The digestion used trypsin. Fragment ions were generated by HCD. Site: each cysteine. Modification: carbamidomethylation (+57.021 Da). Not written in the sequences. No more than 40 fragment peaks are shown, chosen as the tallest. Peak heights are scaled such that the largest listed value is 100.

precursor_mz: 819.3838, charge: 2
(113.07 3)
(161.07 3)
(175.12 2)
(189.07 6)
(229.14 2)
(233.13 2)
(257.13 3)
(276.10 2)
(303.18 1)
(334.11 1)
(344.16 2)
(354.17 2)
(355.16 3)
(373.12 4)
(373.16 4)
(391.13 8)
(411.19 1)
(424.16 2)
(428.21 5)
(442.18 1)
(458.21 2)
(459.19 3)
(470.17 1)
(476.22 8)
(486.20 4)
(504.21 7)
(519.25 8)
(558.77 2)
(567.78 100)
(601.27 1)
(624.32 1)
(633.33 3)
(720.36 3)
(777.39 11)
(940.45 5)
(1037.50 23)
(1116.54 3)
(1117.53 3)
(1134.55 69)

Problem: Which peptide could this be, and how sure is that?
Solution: GMSDLPPYGSGSSVQR, probability 99%

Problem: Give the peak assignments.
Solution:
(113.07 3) [unknown]
(161.07 3) [a2]
(175.12 2) [y1]
(189.07 6) [b2]
(229.14 2) [unknown]
(233.13 2) [unknown]
(257.13 3) [unknown]
(276.10 2) [b3]
(303.18 1) [y2]
(334.11 1) [MSD internal]
(344.16 2) [unknown]
(354.17 2) [unknown]
(355.16 3) [unknown]
(373.12 4) [unknown]
(373.16 4) [unknown]
(391.13 8) [b4]
(411.19 1) [unknown]
(424.16 2) [unknown]
(428.21 5) [unknown]
(442.18 1) [unknown]
(458.21 2) [unknown]
(459.19 3) [unknown]
(470.17 1) [unknown]
(476.22 8) [a5]
(486.20 4) [b5-H2O]
(504.21 7) [b5]
(519.25 8) [y10++]
(558.77 2) [y11-H2O++]
(567.78 100) [y11++]
(601.27 1) [b6]
(624.32 1) [y12++]
(633.33 3) [y6]
(720.36 3) [y7]
(777.39 11) [y8]
(940.45 5) [y9]
(1037.50 23) [y10]
(1116.54 3) [y11-H2O]
(1117.53 3) [y11-NH3]
(1134.55 69) [y11]

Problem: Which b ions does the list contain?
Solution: b2, b3, b4, b5 and b6.

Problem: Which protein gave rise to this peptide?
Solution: Alsin (ALS2, Q96Q42), residues 1010 to 1025.

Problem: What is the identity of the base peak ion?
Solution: That's y11++ at m/z 567.78, in other words the last 11 residues (PPYGSGSSVQR), charge 2+.